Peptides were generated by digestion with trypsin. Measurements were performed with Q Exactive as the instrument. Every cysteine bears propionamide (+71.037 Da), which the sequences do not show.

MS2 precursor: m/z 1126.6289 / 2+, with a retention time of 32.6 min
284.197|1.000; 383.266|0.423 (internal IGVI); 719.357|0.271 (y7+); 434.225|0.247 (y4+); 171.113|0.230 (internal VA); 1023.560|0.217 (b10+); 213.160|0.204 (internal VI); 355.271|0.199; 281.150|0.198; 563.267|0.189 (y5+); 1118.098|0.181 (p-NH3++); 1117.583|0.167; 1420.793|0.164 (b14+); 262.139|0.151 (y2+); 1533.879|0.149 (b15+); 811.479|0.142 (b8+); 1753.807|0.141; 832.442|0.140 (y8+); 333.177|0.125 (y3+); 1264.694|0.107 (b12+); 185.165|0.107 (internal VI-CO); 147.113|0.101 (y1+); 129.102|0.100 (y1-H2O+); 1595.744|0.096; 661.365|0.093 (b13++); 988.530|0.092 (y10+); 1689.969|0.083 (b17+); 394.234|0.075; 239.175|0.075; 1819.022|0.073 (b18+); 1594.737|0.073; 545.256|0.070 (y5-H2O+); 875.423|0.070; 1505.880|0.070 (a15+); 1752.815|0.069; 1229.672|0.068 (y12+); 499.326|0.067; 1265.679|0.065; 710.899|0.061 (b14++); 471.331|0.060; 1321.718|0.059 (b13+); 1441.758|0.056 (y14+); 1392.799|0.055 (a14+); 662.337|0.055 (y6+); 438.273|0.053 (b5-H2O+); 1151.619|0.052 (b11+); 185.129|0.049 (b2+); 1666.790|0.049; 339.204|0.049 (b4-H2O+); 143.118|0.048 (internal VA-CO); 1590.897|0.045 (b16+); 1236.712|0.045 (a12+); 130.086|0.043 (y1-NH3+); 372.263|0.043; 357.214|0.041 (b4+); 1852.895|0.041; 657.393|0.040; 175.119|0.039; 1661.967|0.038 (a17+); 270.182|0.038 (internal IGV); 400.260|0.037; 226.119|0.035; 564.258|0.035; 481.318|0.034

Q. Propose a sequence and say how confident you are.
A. {"LAATVAQRPDQIGVIGVETADK": "90%"}

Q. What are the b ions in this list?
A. b2, b4, b8, b10, b11, b12, b13, b14, b15, b16, b17 and b18.

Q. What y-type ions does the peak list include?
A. y1, y2, y3, y4, y5, y6, y7, y8, y10, y12 and y14.

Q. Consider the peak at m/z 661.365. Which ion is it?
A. The signal at m/z 661.365 corresponds to b13++, namely the first 13 residues (LAATVAQRPDQIG), charge 2+.